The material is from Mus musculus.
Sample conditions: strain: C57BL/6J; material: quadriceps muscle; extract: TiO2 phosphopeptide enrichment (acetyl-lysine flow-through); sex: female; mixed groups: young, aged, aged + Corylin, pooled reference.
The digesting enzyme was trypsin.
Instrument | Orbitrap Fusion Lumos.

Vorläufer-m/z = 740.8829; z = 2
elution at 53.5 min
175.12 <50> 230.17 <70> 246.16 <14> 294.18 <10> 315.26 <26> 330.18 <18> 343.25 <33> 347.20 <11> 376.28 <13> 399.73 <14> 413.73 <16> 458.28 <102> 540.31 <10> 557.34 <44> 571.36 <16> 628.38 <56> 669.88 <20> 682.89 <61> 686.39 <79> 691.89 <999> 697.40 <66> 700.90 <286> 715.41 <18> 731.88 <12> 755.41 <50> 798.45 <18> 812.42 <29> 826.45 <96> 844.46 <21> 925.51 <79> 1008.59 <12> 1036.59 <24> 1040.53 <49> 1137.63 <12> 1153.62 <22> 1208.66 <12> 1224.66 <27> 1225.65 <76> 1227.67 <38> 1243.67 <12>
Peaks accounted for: parent-98^2 (691.89) | b2 (458.28) | b6-98 (826.45) | b4 (686.39) | y9-98 (925.51) | tag ion (230.17) | y7-98 (697.40) | y6 (628.38) | b5-98 (755.41) | y1 (175.12) | y10-98 (1040.53) | y5 (557.34) | b1 (343.25) | y8-98 (812.42) | a1 (315.26) | b8-98 (1036.59) | y3-17 (330.18) | b3 (571.36) | y2 (246.16) | b9-98 (1137.63) | parent-18^2 (731.88) | y3 (347.20) | y5-17 (540.31)
Best match: [TMT6plex]-LDIDS[Phospho]APITAR (confidence 99%)
Mods: a TMT 6/10/11-plex tag on the N-terminus and phosphorylation on S5 | Formula: C58[13C]4H107N15[15N]O23P | Bonds covered: 9 of 10 | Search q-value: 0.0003 | Organism: Mus musculus | Order not shown by the fragments: P7-I8